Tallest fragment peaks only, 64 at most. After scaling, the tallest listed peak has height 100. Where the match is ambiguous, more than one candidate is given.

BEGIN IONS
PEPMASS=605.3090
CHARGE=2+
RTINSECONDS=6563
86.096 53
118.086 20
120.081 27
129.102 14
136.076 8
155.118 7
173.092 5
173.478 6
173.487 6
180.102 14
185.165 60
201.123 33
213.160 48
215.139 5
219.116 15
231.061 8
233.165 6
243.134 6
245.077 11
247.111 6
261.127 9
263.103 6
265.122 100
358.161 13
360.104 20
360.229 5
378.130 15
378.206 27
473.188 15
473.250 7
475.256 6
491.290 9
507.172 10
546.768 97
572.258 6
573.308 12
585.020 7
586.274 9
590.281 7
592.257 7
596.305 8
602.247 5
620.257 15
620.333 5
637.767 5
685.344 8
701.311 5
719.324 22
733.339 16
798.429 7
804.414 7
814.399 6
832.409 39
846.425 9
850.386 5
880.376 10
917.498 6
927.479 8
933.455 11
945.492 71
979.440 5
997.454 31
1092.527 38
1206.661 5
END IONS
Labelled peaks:
118.086  y1+ +V
265.122  y2+ +M[Oxidation]
378.206  y3+ +L
491.290  y4+ +L
620.333  y5+ +E
850.386  y7+ +DD
997.454  y8+ +F
213.160  b2+ +VL
360.229  b3+ +F
475.256  b4+ +D
590.281  b5+ +D
719.324  b6+ +E
832.409  b7+ +L
945.492  b8+ +L
1092.527  b9+ +M[Oxidation]
201.123  y2-CH4SO+
247.111  y2-H2O+
933.455  y8-CH4SO+
979.440  y8-H2O+
701.311  b6-H2O+
814.399  b7-H2O+
927.479  b8-H2O+
185.165  a2+
804.414  a7+
917.498  a8+
573.308  p-CH4SO++
596.305  p-H2O++
215.139  int EL-CO
231.061  int DD
243.134  int EL
245.077  int DE
261.127  int LM[Oxidation]
263.103  int FD
358.161  int DEL
360.104  int DDE
378.130  int FDD
473.188  int DDEL
507.172  int FDDE
86.096  imm L/I
120.081  imm F
Suggested sequence: VLFDDELLM[Oxidation]V
ID confidence: almost certain
Mods: oxidation on M9; Elemental formula: C55H88N10O18S; Mass error: +2.9 ppm; Share of listed intensity explained: 73%; From protein: Gasdermin-E (GSDME, O60443); Stretches of unproven order: V1-L2

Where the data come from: The sample was sourced from Homo sapiens. Conditions of this sample: run type: fraction series; strain: SK-N-MC expressing HLA-A*02:01; material: cells; health: Ewing sarcoma; treatment: interferon gamma; dose: 100 IU/mL; time: 24 h; extract: HLA class I peptides (bb7.2 immunoprecipitation); fraction: 5. There was no protease digestion in this experiment. The measurements used Orbitrap Fusion as the mass spectrometer and HCD for fragmentation.